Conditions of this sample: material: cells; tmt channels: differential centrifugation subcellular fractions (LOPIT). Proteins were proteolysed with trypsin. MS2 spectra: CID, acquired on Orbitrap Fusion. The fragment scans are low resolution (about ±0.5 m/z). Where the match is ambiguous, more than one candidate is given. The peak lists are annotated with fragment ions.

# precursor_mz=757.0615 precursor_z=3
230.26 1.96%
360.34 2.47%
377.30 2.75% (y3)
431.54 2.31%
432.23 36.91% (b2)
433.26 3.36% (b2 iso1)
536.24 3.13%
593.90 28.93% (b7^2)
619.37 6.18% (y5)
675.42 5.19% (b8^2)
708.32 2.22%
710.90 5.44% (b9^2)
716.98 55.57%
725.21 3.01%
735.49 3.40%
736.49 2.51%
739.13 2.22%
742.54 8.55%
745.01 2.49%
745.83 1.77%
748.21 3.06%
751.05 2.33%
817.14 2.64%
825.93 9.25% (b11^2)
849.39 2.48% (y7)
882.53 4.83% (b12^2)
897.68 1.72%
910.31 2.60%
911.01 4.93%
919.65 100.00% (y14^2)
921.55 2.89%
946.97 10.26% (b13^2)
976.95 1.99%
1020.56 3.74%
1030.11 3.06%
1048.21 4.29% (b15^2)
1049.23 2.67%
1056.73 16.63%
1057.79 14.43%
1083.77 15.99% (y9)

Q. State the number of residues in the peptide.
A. Length: 16 residues.

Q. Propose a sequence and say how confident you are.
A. (tmt)-SDPANK(tmt)DYATELETTR 99%

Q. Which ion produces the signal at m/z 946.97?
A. m/z 946.97 is due to b13^2, that is, the first 13 residues (SDPANKDYATELE), charge 2+.

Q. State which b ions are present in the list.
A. b2, b7, b8, b9, b11, b12, b13 and b15.